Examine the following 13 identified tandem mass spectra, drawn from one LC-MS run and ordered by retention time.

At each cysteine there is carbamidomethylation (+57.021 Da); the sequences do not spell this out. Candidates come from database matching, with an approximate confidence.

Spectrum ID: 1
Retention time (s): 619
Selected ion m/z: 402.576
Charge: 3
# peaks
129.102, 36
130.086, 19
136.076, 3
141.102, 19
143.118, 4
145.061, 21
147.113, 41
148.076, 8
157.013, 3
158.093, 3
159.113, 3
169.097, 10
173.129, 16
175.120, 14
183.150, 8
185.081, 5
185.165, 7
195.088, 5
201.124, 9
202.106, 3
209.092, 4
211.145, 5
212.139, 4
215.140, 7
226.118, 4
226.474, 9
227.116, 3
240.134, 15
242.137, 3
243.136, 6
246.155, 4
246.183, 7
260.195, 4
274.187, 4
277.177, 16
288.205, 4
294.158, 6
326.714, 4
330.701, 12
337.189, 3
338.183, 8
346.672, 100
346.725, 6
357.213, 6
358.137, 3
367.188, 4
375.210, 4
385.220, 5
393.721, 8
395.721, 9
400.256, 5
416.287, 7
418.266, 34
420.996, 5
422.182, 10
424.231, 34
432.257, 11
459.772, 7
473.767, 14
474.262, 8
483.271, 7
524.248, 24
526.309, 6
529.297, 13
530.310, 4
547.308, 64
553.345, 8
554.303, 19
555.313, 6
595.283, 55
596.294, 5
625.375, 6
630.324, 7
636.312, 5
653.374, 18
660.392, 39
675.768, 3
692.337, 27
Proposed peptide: SRPAAAVHGVIK - 0.99
PTMs: none
Chemical formula: C53H92N18O14
Order taken from the database: S1-A5
Fragment assignments:
129.102	y1-H2O
130.086	y1-NH3
147.113	y1
227.116	b2-NH3
240.134	int(PAA)
242.137	b5++
260.195	y2
277.177	y5++
294.158	int(VHG)
326.714	y6++
395.721	b8++
416.287	y4
424.231	b9++
473.767	b10++
483.271	b5
526.309	a6
530.310	b11++
553.345	y5
554.303	b6
625.375	a7
653.374	b7

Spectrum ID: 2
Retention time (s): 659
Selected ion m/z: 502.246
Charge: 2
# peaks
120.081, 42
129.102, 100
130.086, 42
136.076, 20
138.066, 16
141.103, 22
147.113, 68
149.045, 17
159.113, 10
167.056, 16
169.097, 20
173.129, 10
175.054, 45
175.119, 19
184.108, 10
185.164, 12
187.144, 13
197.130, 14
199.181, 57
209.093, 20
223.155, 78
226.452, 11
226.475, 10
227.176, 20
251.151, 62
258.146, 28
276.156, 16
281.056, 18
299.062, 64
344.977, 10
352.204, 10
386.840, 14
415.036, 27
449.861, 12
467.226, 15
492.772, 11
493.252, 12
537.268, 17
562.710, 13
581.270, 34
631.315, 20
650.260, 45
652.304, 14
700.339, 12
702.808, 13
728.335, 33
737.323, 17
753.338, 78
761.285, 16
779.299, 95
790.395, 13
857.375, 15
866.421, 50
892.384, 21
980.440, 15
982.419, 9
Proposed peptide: HLTDNFEK - 0.99
PTMs: none
Chemical formula: C44H66N12O15
Order taken from the database: none
Fragment assignments:
120.081	immonium F
129.102	y1-H2O
130.086	y1-NH3
147.113	y1
223.155	a2
251.151	b2
258.146	y2-H2O
276.156	y2
352.204	b3
467.226	b4
537.268	y4
581.270	b5
652.304	y5
700.339	a6
728.335	b6
753.338	y6
857.375	b7
866.421	y7

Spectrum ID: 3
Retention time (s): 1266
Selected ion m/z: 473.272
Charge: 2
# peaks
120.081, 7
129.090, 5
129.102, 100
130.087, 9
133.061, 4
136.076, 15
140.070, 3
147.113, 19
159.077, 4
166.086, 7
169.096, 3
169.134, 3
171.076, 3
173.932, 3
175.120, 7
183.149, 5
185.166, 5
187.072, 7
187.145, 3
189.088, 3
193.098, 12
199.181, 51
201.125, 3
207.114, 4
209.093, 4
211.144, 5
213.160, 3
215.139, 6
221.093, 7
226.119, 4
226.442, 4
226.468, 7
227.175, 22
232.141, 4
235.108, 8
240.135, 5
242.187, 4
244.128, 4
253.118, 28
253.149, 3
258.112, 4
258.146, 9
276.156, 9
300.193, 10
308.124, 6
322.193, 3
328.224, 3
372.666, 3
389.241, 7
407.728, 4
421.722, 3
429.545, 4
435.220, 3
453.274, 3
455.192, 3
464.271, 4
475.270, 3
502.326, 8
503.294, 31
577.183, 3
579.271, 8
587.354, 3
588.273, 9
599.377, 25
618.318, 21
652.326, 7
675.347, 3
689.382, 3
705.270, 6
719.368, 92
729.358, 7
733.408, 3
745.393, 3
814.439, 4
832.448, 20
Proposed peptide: ILTDGTIGR - 0.98
PTMs: none
Chemical formula: C40H72N12O14
Order taken from the database: G5-I7
Fragment assignments:
175.120	y1
199.181	a2
227.175	b2
232.141	y2
328.224	b3
407.728	y8-H2O++
464.271	precursor-H2O++
503.294	y5
618.318	y6
719.368	y7
814.439	y8-H2O
832.448	y8

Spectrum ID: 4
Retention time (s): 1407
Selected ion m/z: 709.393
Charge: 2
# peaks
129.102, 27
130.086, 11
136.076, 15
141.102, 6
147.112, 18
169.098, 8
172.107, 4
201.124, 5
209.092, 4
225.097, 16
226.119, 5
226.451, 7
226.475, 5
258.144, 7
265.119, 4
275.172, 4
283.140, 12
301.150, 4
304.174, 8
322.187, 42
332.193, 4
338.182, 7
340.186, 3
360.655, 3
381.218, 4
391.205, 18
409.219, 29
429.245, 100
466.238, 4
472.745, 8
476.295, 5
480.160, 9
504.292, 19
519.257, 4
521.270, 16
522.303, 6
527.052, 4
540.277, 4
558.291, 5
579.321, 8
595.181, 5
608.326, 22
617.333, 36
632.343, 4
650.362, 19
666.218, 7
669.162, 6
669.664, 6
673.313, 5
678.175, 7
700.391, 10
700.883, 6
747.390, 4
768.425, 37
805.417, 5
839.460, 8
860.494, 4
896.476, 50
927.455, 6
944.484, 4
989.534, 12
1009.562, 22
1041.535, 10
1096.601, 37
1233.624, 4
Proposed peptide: ALHSIGAPLEPGQK - 0.99
PTMs: none
Chemical formula: C63H104N18O19
Order taken from the database: A1-L2, P8-L9
Fragment assignments:
129.102	y1-H2O
130.086	y1-NH3
141.102	int(AP-CO)
147.112	y1
169.098	int(AP)
201.124	int(SI)
225.097	int(HS)
226.119	int(GAP)
258.144	y2-NH3
275.172	y2
283.140	int(PGQ)
304.174	b3-H2O
322.187	b3
332.193	y3
338.182	int(LHS)
340.186	int(PLE)
391.205	b4-H2O
409.219	b4
429.245	y4
504.292	b5-H2O
522.303	b5
540.277	y5-H2O
558.291	y5
579.321	b6
608.326	y12-H2O++
617.333	y12++
650.362	b7
700.391	precursor-H2O++
700.883	precursor-NH3++
768.425	y7
839.460	y8
860.494	b9
896.476	y9
989.534	b10
1009.562	y10
1096.601	y11

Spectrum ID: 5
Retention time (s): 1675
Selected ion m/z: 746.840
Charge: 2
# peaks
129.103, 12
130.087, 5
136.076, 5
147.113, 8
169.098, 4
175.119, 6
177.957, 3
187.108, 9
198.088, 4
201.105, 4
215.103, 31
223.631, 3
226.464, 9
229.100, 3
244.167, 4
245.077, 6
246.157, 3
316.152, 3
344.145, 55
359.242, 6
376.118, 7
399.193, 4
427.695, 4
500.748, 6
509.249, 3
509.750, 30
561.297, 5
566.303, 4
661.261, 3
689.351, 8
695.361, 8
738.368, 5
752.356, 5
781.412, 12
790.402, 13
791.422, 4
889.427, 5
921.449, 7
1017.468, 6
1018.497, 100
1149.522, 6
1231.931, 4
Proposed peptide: VDEMPMTQSDIAR - 0.99
PTMs: none
Chemical formula: C60H101N17O23S2
Order taken from the database: V1-D2, S9-D10
Fragment assignments:
175.119	y1
187.108	a2
201.105	int(MP-CO)
215.103	b2
229.100	int(MP)
245.077	int(DE)
246.157	y2
316.152	a3
344.145	b3
359.242	y3
376.118	int(DEM)
500.748	y9-H2O++
509.750	y9++
561.297	y5
689.351	y6
790.402	y7
921.449	y8
1018.497	y9
1149.522	y10

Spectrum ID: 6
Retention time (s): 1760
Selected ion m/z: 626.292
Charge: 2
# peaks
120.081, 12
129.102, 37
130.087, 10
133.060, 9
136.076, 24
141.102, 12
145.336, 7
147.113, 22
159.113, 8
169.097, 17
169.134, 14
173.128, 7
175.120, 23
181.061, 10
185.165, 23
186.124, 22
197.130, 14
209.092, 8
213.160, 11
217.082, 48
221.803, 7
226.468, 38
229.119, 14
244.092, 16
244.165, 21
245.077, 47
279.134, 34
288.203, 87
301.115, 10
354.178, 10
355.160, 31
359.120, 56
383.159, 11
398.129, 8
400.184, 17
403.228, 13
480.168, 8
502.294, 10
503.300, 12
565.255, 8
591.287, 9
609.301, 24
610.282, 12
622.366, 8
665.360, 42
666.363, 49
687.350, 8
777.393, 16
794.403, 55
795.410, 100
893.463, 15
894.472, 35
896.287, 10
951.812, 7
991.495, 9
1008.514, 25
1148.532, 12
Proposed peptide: DENVEYVDIR - 0.90
PTMs: none
Chemical formula: C53H82N14O21
Order taken from the database: D1-E2
Fragment assignments:
136.076	immonium Y
175.120	y1
217.082	a2
245.077	b2
288.203	y2
359.120	b3
403.228	y3
502.294	y4
665.360	y5
794.403	y6
893.463	y7

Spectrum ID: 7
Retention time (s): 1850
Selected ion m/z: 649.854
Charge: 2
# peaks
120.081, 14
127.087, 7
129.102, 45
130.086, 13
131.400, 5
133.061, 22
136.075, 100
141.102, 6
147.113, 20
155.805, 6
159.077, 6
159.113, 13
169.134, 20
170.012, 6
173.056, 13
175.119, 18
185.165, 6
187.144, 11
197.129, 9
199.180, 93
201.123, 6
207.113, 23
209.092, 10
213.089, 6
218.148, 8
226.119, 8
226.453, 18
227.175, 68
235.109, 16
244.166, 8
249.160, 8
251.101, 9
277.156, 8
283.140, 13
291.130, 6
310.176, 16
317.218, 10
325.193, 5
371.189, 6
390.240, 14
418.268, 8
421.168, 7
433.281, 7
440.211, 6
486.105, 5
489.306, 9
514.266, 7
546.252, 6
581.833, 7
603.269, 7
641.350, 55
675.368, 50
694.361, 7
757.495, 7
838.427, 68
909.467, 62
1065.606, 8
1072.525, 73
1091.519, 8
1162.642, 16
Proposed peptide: LLYAYGEATVAK - 0.99
PTMs: none
Chemical formula: C61H95N13O18
Order taken from the database: G6-E7
Fragment assignments:
129.102	y1-H2O
130.086	y1-NH3
136.075	immonium Y
147.113	y1
199.180	a2
201.123	y2-NH3
207.113	int(YA-CO)
218.148	y2
227.175	b2
235.109	int(YA)
249.160	int(LY-CO)
277.156	int(LY)
317.218	y3
390.240	b3
418.268	y4
489.306	y5
641.350	precursor-NH3++
675.368	y7
838.427	y8
909.467	y9
1072.525	y10

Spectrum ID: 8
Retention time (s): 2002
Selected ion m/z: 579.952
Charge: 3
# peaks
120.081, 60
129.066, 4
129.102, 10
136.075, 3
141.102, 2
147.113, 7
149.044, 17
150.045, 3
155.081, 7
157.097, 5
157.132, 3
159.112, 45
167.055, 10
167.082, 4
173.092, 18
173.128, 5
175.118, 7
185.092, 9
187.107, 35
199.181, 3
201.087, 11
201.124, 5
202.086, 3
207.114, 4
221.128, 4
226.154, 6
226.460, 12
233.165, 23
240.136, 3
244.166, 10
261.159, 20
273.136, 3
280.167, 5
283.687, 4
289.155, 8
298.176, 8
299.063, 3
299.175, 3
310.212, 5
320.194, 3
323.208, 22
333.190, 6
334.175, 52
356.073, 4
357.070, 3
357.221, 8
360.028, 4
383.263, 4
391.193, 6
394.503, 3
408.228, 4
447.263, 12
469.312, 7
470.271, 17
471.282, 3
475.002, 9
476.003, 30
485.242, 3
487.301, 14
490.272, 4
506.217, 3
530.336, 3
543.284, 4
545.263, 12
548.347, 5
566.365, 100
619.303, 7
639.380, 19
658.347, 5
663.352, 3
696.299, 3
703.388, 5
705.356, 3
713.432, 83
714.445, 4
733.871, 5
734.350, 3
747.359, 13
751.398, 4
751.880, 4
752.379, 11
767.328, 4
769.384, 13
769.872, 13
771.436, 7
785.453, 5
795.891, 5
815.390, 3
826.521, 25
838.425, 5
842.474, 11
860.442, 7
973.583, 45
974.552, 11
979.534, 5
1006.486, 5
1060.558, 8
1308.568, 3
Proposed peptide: AEAGDSDLHALLPDSAR - 0.90
PTMs: none
Chemical formula: C72H116N22O28
Order taken from the database: A1-E2, D5-L8, P13-D14, S15-A16
Fragment assignments:
173.092	a2
175.118	y1
201.087	b2
273.136	y5++
333.190	y3
490.272	y9++
545.263	y5
658.347	y6
705.356	y13++
733.871	y14++
769.384	y15++
771.436	y7
842.474	y8
979.534	y9

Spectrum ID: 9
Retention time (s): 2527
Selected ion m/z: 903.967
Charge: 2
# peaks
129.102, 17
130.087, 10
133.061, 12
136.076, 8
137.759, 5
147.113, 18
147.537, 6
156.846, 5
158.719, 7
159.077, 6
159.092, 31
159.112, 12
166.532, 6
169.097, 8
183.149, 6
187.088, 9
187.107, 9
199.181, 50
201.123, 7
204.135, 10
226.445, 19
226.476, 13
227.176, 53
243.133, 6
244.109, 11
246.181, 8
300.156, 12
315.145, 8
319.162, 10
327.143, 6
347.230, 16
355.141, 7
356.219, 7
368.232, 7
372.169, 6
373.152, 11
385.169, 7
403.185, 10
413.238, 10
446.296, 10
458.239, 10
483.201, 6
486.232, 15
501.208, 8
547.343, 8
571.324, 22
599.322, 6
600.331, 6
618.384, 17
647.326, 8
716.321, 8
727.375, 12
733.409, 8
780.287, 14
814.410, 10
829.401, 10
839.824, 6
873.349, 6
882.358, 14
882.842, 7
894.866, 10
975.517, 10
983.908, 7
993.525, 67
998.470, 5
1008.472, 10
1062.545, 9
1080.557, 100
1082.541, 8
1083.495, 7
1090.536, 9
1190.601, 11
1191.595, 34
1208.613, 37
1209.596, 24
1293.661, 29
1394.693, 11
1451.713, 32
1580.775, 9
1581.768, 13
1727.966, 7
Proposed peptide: ILEGWQSPYDATVTVK - 0.99
PTMs: none
Chemical formula: C83H127N19O26
Order taken from the database: P8-Y9
Fragment assignments:
129.102	y1-H2O
130.087	y1-NH3
136.076	immonium Y
147.113	y1
159.092	immonium W
199.181	a2
201.123	int(TV)
227.176	b2
243.133	int(LE)
244.109	int(GW)
246.181	y2
300.156	int(LEG)
315.145	int(WQ)
347.230	y3
355.141	int(EGW-H2O)
356.219	b3
372.169	int(GWQ)
373.152	int(EGW)
413.238	b4
446.296	y4
486.232	int(LEGW)
501.208	int(EGWQ)
547.343	y5
571.324	a5
599.322	b5
618.384	y6
727.375	b6
733.409	y7
814.410	b7
975.517	y9-H2O
993.525	y9
1062.545	y10-H2O
1080.557	y10
1190.601	y11-H2O
1191.595	y11-NH3
1208.613	y11
1394.693	y12
1451.713	y13
1580.775	y14
1581.768	y14 isotope

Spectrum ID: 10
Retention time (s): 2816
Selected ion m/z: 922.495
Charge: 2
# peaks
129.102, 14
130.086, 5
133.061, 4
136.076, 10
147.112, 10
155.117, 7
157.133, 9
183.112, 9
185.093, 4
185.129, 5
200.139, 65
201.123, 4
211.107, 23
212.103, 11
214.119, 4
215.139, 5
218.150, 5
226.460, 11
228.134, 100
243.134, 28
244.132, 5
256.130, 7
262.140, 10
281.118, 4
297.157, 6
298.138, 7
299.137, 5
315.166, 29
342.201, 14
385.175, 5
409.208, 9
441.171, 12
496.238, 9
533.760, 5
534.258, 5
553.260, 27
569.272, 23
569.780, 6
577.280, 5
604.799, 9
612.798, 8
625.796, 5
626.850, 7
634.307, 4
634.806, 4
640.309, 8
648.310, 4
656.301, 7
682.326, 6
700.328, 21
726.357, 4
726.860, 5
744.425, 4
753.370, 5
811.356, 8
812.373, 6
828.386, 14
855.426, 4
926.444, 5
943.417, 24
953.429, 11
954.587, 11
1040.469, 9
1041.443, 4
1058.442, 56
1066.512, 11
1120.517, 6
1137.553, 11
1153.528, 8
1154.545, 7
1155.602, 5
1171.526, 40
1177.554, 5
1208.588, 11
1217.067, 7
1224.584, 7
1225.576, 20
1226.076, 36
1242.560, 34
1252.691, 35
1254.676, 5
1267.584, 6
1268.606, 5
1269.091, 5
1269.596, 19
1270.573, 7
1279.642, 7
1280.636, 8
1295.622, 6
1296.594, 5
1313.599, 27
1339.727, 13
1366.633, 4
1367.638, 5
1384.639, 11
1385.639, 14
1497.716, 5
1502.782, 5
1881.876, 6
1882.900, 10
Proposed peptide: LEVYSPNSPLGGALLDAK - 0.90
PTMs: none
Chemical formula: C83H134N20O27
Order taken from the database: L1-E2, P6-L10, G11-D16
Fragment assignments:
129.102	y1-H2O
130.086	y1-NH3
136.076	immonium Y
147.112	y1
200.139	y2-H2O
201.123	y2-NH3
215.139	a2
218.150	y2
243.134	b2
315.166	y3-H2O
342.201	b3
626.850	y13++
744.425	y8
1252.691	y13
1268.606	b13-NH3
1339.727	y14
1502.782	y15
Probably mixed in: NLSPNGGDKPTGELAAAIDDQFGSFDK/3 at m/z 922.11, with b2 228.134, y2 262.140, y3 409.208, y4 496.238, y5 553.260, b7 640.309, y6 700.328, y7 828.386, y8 943.417, y9 1058.442, y10 1171.526, y11 1242.560, b13 1267.584, y12 1313.599, y13 1384.639, y14 1497.716, y18 1881.876

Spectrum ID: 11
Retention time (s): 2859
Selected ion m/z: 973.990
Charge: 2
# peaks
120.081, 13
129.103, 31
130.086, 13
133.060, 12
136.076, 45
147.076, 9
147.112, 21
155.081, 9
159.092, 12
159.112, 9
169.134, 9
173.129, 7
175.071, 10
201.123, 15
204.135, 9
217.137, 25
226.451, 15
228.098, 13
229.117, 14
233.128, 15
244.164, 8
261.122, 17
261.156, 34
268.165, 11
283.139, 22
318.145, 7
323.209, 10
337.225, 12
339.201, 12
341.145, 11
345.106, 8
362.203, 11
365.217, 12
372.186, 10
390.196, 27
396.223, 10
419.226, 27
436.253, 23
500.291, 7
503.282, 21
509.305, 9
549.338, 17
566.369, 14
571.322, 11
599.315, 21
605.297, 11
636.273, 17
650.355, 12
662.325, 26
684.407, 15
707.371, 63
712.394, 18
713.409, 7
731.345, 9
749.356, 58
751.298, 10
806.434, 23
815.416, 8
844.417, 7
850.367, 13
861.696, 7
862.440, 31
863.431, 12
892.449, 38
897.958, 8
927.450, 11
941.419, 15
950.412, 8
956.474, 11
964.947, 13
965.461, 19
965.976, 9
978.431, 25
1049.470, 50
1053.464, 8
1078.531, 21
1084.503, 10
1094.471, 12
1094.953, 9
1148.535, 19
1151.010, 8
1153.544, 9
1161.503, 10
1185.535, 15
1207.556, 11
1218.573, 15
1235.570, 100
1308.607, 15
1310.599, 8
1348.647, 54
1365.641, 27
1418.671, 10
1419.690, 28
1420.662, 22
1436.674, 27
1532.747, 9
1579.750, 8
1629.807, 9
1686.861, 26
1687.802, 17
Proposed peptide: YPGPLAISVAQVDEMSGGR - 0.99
PTMs: none
Chemical formula: C84H135N23O28S
Order taken from the database: E14-R19
Fragment assignments:
136.076	immonium Y
233.128	a2
261.122	b2
268.165	int(GPL)
318.145	b3
339.201	int(GPLA)
365.217	int(PGPL)
436.253	int(PGPLA)
549.338	int(PGPLAI)
571.322	a6
599.315	b6
636.273	y6
684.407	a7
712.394	b7
751.298	y7
815.416	y16++
850.367	y8
892.449	y18++
965.461	precursor-NH3++
978.431	y9
1049.470	y10
1148.535	y11
1235.570	y12
1348.647	y13
1419.690	y14
1532.747	y15
1629.807	y16
1686.861	y17

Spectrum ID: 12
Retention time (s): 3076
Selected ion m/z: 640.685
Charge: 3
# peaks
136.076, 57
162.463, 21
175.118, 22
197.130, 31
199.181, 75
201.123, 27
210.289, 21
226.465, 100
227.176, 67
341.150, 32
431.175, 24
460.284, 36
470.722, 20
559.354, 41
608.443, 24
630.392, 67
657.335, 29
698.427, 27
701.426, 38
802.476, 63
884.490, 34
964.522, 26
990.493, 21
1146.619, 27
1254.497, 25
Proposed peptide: LLVDTDVYAQTAAVLATR - 0.90
PTMs: none
Chemical formula: C85H142N22O28
Order taken from the database: V3-D6, V7-Q10, L15-T17
Fragment assignments:
136.076	immonium Y
175.118	y1
199.181	a2
227.176	b2
431.175	int(VDTD)
460.284	y4
559.354	y5
630.392	y6
657.335	b6
701.426	y7
802.476	y8
1146.619	y11-H2O

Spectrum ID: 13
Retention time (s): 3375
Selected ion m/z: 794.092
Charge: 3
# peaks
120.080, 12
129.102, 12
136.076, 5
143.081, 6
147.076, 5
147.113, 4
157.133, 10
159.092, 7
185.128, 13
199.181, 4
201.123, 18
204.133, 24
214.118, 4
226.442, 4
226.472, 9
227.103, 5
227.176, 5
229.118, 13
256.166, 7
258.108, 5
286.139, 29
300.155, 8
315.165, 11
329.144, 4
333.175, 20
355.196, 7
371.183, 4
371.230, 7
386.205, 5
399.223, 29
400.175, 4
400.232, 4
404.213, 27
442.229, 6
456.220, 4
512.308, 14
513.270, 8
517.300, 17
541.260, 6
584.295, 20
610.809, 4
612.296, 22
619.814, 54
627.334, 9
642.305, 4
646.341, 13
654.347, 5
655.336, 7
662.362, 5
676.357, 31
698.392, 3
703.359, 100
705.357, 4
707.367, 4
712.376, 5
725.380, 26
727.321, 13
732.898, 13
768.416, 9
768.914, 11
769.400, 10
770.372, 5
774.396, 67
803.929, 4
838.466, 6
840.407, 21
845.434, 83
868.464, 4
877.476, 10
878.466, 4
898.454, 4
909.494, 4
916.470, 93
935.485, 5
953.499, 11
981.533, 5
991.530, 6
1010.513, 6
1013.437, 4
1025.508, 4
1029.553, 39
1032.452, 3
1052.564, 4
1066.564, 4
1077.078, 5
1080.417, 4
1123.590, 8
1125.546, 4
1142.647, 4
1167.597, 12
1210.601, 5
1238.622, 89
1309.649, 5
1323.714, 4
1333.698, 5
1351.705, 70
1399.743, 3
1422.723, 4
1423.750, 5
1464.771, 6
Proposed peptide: DLGLLDPEKADAIIAAAGEIAEGK - 0.99
PTMs: none
Chemical formula: C104H174N26O37
Order taken from the database: D1-L2, P7-K9
Fragment assignments:
129.102	y1-H2O
143.081	int(AA)
147.113	y1
157.133	int(AI-CO)
185.128	int(AI)
199.181	int(LL-CO)
201.123	a2
204.133	y2
214.118	int(AAA)
227.103	int(PE)
227.176	int(LL)
229.118	b2
256.166	int(IAA)
258.108	int(ADA)
286.139	b3
300.155	int(DAI)
315.165	y3-H2O
329.144	int(AAGE)
333.175	y3
355.196	int(PEK)
371.230	a4
386.205	y4-H2O
399.223	b4
404.213	y4
512.308	b5
517.300	y5
541.260	int(PEKAD)
584.295	b11++
610.809	b12-H2O++
612.296	int(PEKADA)
619.814	b12++
627.334	b6
646.341	y6
676.357	b13++
703.359	y7
732.898	b14++
768.416	b15++
768.914	b15++ isotope
774.396	y8
803.929	b16++
845.434	y9
868.464	y18-H2O++
877.476	y18++
898.454	y10-H2O
916.470	y10
981.533	b9
991.530	y20++
1029.553	y11
1052.564	b10
1142.647	y12
1167.597	b11
1238.622	b12
1323.714	a13
1333.698	b13-H2O
1351.705	b13
1399.743	y15

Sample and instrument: Conditions of this sample: organism: Mycobacterium smegmatis; material: cell lysate immunoprecipitate; treatment: anti-FLAG pull-down; time: 12 h growth. The proteins had been digested by trypsin. The mass spectrometer used was orbitrap, with HCD as the fragmentation method.